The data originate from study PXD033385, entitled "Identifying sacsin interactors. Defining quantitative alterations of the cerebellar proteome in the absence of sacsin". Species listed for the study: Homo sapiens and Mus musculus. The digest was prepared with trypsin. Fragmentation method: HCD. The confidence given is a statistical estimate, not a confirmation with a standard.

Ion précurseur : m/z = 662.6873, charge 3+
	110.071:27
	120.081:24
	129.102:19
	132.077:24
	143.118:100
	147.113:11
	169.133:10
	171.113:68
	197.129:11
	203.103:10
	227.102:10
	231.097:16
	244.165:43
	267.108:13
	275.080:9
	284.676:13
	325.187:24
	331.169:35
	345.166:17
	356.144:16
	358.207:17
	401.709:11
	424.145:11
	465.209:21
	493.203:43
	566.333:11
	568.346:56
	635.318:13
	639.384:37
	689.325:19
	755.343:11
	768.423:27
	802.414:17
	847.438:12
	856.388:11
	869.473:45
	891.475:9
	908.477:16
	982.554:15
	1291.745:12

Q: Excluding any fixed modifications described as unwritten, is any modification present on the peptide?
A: Negative.

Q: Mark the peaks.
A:
imm(H) 110.071
y1-H2O 129.102
a2 143.118
y1 147.113
b2 171.113
int. TE-CO 203.103
int. PE 227.102
int. TE 231.097
y2 244.165
int. EH 267.108
y5 2+ 284.676
int. PLN 325.187
int. PEE 356.144
y3 358.207
int. PEEH 493.203
y5 568.346
y6 639.384
y7 768.423
y8 869.473
y16 2+ 908.477
y9 982.554

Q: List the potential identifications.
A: {"VAPEEHPMLLTEAPLNPK": 0.90}

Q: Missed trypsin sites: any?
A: Count: 0.

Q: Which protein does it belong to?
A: Actin, cytoplasmic 1 (Actb, Q3UBP6, Mus musculus), residues 96 to 113.

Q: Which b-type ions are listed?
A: b2.